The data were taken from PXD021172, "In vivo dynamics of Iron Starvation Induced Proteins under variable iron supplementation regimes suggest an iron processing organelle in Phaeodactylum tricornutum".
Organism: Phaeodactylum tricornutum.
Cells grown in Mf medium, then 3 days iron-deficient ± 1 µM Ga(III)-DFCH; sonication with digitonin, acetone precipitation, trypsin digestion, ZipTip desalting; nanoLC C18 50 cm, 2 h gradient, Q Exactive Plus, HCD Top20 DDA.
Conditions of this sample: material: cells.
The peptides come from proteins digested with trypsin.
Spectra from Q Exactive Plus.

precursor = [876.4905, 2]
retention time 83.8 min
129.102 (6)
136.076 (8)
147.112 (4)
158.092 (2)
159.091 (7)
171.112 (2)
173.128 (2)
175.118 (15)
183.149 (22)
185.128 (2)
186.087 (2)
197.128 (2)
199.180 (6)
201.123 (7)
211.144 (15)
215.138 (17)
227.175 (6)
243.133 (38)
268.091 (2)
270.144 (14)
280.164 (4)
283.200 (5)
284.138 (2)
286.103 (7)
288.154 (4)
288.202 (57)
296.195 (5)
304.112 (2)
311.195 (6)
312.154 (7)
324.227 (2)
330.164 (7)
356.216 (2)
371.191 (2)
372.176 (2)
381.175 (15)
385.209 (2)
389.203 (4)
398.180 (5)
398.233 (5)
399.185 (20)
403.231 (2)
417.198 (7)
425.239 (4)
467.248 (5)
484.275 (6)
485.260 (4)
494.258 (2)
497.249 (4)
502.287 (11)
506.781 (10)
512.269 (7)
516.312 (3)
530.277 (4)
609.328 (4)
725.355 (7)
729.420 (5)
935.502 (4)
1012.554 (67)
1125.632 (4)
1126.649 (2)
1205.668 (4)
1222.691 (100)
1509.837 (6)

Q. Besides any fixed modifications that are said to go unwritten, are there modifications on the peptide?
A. No modifications to list.

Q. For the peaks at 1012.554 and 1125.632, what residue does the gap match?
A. The two peaks differ by 113.078; this matches leucine or isoleucine (L/I), residue mass 113.084.

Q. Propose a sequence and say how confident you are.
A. LESSLPIPWNVLDIR [0.99]

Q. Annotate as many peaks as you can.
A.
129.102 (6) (?)
136.076 (8) (?)
147.112 (4) (?)
158.092 (2) (y1-NH3)
159.091 (7) (imm(W))
171.112 (2) (?)
173.128 (2) (internal-SL-CO)
175.118 (15) (y1)
183.149 (22) (internal-LP-CO)
185.128 (2) (?)
186.087 (2) (?)
197.128 (2) (?)
199.180 (6) (?)
201.123 (7) (internal-SL)
211.144 (15) (internal-LP)
215.138 (17) (a2)
227.175 (6) (?)
243.133 (38) (b2)
268.091 (2) (?)
270.144 (14) (internal-SSL-H2O)
280.164 (4) (?)
283.200 (5) (?)
284.138 (2) (internal-PW)
286.103 (7) (internal-ESS-H2O)
288.154 (4) (internal-SSL)
288.202 (57) (y2)
296.195 (5) (?)
304.112 (2) (internal-ESS)
311.195 (6) (?)
312.154 (7) (b3-H2O)
324.227 (2) (internal-LPI)
330.164 (7) (b3)
356.216 (2) (?)
371.191 (2) (?)
372.176 (2) (?)
381.175 (15) (?)
385.209 (2) (internal-SSLP)
389.203 (4) (a4)
398.180 (5) (internal-PWN)
398.233 (5) (?)
399.185 (20) (b4-H2O)
403.231 (2) (y3)
417.198 (7) (b4)
425.239 (4) (?)
467.248 (5) (?)
484.275 (6) (?)
485.260 (4) (?)
494.258 (2) (?)
497.249 (4) (internal-PWNV)
502.287 (11) (a5)
506.781 (10) (y8²⁺)
512.269 (7) (b5-H2O)
516.312 (3) (y4)
530.277 (4) (b5)
609.328 (4) (b6-H2O)
725.355 (7) (internal-PWNVLD)
729.420 (5) (y6)
935.502 (4) (?)
1012.554 (67) (y8)
1125.632 (4) (y9)
1126.649 (2) (?)
1205.668 (4) (y10-NH3)
1222.691 (100) (y10)
1509.837 (6) (y13)

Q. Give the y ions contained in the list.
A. y1, y2, y3, y4, y6, y8, y9, y10 and y13.